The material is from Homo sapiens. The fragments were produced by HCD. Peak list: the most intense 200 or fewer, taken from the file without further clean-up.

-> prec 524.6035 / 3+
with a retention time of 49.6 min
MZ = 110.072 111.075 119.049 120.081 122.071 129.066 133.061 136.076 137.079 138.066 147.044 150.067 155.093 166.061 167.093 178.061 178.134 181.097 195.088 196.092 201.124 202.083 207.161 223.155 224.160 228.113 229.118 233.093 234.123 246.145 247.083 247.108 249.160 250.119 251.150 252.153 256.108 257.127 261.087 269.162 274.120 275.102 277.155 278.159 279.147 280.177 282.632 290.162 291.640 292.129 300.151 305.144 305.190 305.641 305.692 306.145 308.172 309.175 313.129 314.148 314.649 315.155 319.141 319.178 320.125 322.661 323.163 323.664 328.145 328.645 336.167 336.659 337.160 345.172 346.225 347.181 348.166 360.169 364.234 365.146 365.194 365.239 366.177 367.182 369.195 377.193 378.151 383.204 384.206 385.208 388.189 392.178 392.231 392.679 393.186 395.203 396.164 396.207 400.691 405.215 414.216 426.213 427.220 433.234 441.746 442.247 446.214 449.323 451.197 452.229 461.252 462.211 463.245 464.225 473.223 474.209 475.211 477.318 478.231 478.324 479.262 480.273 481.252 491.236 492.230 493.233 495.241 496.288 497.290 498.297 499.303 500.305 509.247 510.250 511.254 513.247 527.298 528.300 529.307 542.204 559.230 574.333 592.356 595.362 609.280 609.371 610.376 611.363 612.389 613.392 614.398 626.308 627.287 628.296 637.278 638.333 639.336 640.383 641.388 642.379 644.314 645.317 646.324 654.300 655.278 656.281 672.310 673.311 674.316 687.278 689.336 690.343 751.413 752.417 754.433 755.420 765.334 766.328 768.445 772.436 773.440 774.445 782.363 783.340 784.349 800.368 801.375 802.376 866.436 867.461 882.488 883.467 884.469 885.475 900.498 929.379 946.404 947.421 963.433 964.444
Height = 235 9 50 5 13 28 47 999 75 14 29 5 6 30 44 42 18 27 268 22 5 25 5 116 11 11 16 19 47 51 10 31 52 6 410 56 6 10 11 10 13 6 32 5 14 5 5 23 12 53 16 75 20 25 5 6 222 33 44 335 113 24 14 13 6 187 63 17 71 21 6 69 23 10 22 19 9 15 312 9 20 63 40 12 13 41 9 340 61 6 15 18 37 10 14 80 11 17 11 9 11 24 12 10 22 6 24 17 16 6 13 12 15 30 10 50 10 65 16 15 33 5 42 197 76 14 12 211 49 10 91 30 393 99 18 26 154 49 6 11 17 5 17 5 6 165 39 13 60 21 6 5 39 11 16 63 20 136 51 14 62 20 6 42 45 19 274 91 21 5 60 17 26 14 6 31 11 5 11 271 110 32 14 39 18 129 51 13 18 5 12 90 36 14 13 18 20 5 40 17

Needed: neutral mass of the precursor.
1570.789 Da; that is (m/z − 1.00728) times 3.

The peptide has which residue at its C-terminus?
N = asparagine.

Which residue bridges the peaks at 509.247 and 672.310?
The distance between the peaks is 163.063, which fits the residue mass of tyrosine (Y), 163.063.

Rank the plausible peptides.
GHLSNYQYLLHLN
How sure: near certain, 99%
Alternatives: -

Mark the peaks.
- immonium Y, 136.076
- int HL, 251.150
- b5, 509.247
- y3, 383.204
- int LLH, 364.234
- b6, 672.310
- y6, 772.436
- b2, 195.088
- immonium H, 110.072
- b3, 308.172
- y4, 496.288
- b5-H2O, 491.236
- y5, 609.371
- int YLLH, 527.298
- b7, 800.368
- int HL-CO, 223.155
- y6 iso1, 773.440
- b5 iso1, 510.250
- b6 iso1, 673.311
- y7-NH3, 883.467
- b4, 395.203
- immonium Y iso1, 137.079
- b6-NH3++, 328.145
- b6++, 336.659
- int LLHL, 477.318
- int LLH iso1, 365.239
- a6, 644.314
- y3 iso1, 384.206
- int HL iso1, 252.153
- int YQ, 292.129
- int YL-CO, 249.160
- b7 iso1, 801.375
- y2, 246.145
- y4 iso1, 497.290
- int YLLH iso1, 528.300
- y1, 133.061
- b6-NH3, 655.278
- a2, 167.093
- a5, 481.252
- b6-H2O, 654.300
- b4-H2O, 377.193
- y3-NH3, 366.177
- b8, 963.433
- y5 iso1, 610.376
- b7-NH3, 783.340
- y7-NH3 iso1, 884.469
- b3 iso1, 309.175
- y4-NH3, 479.262
- int YL, 277.155
- y6 iso2, 774.445
- int SN, 202.083
- b3-H2O, 290.162
- b6++ iso1, 337.160
- b2 iso1, 196.092
- b6-NH3++ iso1, 328.645
- b6 iso2, 674.316
- b8-NH3, 946.404
- y3-H2O, 365.194
- y5++, 305.190
- a6 iso1, 645.317
- b6-NH3 iso1, 656.281
- b7-NH3++, 392.178
- b5 iso2, 511.254
- b7-NH3 iso1, 784.349
- b4 iso1, 396.207
- b8 iso1, 964.444
- int LSNY, 478.231
- y2-NH3, 229.118
- int LLHL iso1, 478.324
- y7-NH3 iso2, 885.475
- b7-H2O, 782.363
- y7, 900.498
- b7 iso2, 802.376
- y3-NH3 iso1, 367.182
- b7++, 400.691
- int HL-CO iso1, 224.160
- b7-NH3++ iso1, 392.679
- y4 iso2, 498.297
- immonium H iso1, 111.075
- int QYL, 405.215
- int SNY, 365.146
- int YLLH iso2, 529.307
- y3 iso2, 385.208
- a6 iso2, 646.324
- a3, 280.177
- int LS, 201.124
- int YL iso1, 278.159
- y5++ iso1, 305.692

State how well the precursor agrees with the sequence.
Calculation gives m/z 524.6037, hence an error of -0.4 ppm.